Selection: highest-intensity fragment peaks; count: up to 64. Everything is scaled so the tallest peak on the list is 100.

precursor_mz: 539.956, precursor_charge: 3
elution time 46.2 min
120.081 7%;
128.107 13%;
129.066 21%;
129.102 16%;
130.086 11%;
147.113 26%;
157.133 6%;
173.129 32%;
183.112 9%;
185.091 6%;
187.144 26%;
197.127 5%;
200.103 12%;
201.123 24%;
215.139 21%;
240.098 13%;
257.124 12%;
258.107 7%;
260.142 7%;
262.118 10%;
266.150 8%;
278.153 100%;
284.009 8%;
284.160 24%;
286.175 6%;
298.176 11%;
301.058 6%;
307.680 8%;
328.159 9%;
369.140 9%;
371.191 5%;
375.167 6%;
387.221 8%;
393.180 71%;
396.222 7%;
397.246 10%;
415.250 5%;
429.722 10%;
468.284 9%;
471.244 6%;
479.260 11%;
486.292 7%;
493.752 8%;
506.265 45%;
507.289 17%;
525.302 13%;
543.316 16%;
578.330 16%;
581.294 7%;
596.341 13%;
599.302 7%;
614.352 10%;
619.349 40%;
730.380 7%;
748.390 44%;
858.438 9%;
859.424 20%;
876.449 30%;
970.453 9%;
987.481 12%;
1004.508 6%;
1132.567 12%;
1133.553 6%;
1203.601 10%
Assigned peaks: y1 147.11, y2 278.15, y3 393.18, y4 506.27, y5 619.35, y6 748.39, y7 876.45, y8 1004.51, y10 1132.57, y11 1203.60, b2 201.12, b5 486.29, b6 543.32, b7 614.35, y1-H2O 129.10, y1-NH3 130.09, y2-H2O 260.14, y3-H2O 375.17, y6-H2O 730.38, y7-H2O 858.44, y7-NH3 859.42, y7-H2O^2+ 429.72, y8-NH3 987.48, y8-H2O^2+ 493.75, b2-H2O 183.11, b3-H2O 284.16, b4-H2O 397.25, b5-H2O 468.28, b6-H2O 525.30, b7-H2O 596.34, a2 173.13, internal AG 129.07, internal TL-CO 187.14, internal TL-H2O 197.13, internal AQ 200.10, internal TL 215.14, internal QE-H2O 240.10, internal QQ 257.12, internal QE 258.11, internal TLA 286.18, internal AQQ 328.16, internal QEL 371.19, internal TTLA 387.22, internal ELLN[Deamidated] 471.24
Interpretation: VTTLAGAQQELLN[Deamidated]MK
Assignment confidence: very strong
Modifications: deamidation on N13
Formula: C69H120N18O24S
Calculated monoisotopic mass: 1616.8444 Da
Share of listed intensity explained: 82%
Backbone bonds with an ion: 12 of 14
Protein's organism: Homo sapiens
Precursor neutral mass: 1616.846 Da
Residues the ladder does not order: V1-T2, T3-L4

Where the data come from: Organism of origin: Homo sapiens. Proteins were subjected to digestion with trypsin. Fragmentation | HCD.